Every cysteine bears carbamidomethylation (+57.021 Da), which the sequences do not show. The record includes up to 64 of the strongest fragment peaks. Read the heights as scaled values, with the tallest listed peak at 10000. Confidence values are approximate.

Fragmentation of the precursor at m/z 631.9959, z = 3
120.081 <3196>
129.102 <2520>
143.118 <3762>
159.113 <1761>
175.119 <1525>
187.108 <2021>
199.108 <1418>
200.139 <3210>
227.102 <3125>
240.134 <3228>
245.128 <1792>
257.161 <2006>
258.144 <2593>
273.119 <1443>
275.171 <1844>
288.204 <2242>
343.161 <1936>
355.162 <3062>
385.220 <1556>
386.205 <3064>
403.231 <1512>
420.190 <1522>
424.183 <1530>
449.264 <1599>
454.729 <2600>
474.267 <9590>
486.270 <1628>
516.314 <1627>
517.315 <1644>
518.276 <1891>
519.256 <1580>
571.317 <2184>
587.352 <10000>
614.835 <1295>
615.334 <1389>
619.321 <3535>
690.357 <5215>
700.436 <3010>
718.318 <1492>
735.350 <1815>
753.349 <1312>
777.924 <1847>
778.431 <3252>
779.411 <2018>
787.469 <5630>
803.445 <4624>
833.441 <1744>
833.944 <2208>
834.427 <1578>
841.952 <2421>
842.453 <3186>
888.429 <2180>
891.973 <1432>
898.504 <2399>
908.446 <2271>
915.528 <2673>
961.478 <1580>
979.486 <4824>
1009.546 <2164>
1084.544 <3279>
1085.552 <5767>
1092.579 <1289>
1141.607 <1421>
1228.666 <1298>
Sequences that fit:
1. VSANFFSPEQSLIAQQK [firm]
Modifications: none | Molecular formula: C85H132N22O27 | Calculated monoisotopic mass: 1892.9632 Da | Mass error: +1.4 ppm | Bonds covered: 12 of 16 | Precursor neutral mass: 1892.966 Da | Order not shown by the fragments: V1-S2, N4-F5, P8-E9, Q16-K17
Marked peaks: 587.352 = y5, 474.267 = y4, 787.469 = y7, 240.134 = b3-H2O, 120.081 = immonium F, 227.102 = internal PE, 386.205 = y3-NH3, 355.162 = b4-NH3, 700.436 = y6, 915.528 = y8, 258.144 = b3, 129.102 = y1-H2O, 898.504 = y8-NH3, 571.317 = y10 2+, 187.108 = b2, 257.161 = y2-H2O, 275.171 = y2, 735.350 = b7-H2O, 159.113 = a2, 449.264 = y8-H2O 2+, 519.256 = b5, 385.220 = y3-H2O, 420.190 = internal SANF, 403.231 = y3, 273.119 = internal SAN, 1141.607 = y10, 199.108 = internal PE-CO, 615.334 = y11 2+ isotope, 753.349 = b7, 1228.666 = y11, 614.835 = y11 2+

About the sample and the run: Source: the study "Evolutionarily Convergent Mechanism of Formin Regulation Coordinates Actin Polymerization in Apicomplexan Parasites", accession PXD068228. Species of origin: Toxoplasma gondii ME49. Sample details: strain: ME49; extract: in-gel tryptic digest. Digestion enzyme: trypsin. Measurements were performed with Orbitrap Eclipse as the instrument.